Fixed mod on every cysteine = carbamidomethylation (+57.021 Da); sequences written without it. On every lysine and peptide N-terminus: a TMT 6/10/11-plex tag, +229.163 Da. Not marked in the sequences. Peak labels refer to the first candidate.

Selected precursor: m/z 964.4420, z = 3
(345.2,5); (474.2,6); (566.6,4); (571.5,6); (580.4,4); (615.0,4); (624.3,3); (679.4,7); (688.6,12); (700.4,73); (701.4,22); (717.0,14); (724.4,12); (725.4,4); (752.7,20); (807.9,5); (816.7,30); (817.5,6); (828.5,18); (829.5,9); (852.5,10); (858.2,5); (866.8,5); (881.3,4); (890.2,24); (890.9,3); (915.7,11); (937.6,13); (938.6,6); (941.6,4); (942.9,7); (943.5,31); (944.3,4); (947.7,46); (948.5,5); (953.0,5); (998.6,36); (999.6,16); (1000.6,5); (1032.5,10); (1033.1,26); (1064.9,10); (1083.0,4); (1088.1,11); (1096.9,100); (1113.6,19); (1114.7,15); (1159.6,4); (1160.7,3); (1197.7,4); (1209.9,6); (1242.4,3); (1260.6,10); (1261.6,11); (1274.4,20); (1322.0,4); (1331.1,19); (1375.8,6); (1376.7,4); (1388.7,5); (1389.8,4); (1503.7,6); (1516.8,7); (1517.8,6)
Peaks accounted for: 474.2 = y4+, 580.4 = b8++, 688.6 = b10++, 700.4 = y6+, 701.4 = y6+ isotope, 717.0 = b11++, 724.4 = b4+, 725.4 = b4+ isotope, 752.7 = b12++, 816.7 = b13++, 828.5 = y7+, 829.5 = y7+ isotope, 852.5 = b5+, 890.2 = b14++, 941.6 = y8+, 947.7 = b15++, 998.6 = y9+, 999.6 = y9+ isotope, 1032.5 = b17++, 1096.9 = b18++, 1113.6 = y10+, 1114.7 = y10+ isotope, 1159.6 = b8+, 1160.7 = b8+ isotope, 1209.9 = b20++, 1260.6 = y11+, 1274.4 = y23++ or b21++, 1375.8 = b10+, 1376.7 = b10+ isotope, 1388.7 = y12+, 1389.8 = y12+ isotope, 1503.7 = b12+, 1516.8 = y14+, 1517.8 = y14+ isotope
Best hit: DNQHQGSYSEGAQM[+15.9949]N[+0.9840]GIQPEEIGR, probability 98%
PTMs: oxidation on M14 and deamidation on N15
Elemental formula: C115[13C]4H184N35[15N]O46S
Calculated mass: 2890.2991 Da
Precursor mass error: +1.8 ppm
Share of listed intensity explained: 72%
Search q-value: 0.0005
Organism: Homo sapiens
Neutral mass: 2890.304 Da
Residues the ladder does not order: D1-H4, G6-Y8, S9-E10, P19-E20, E21-R24

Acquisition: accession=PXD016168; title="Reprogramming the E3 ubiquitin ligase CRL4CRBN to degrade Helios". In terms of species, the sample is from Homo sapiens. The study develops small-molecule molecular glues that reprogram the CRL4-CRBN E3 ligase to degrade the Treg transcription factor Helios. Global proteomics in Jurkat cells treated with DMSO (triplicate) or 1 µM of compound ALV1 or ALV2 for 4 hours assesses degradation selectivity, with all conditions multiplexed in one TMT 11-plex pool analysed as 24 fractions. Sample conditions: run type: fraction series; strain: Jurkat; material: cells; health: T-cell acute lymphoblastic leukemia cell line; time: 4 hours; tmt channels: vehicle (DMSO) x3, ALV1 1 µM, ALV2 1 µM; fraction: 14. The enzyme used for digestion was trypsin. For these measurements the instrument was Orbitrap Fusion Lumos and fragmentation was done by CID. Fragments were measured at unit resolution, so match them within 0.5 m/z.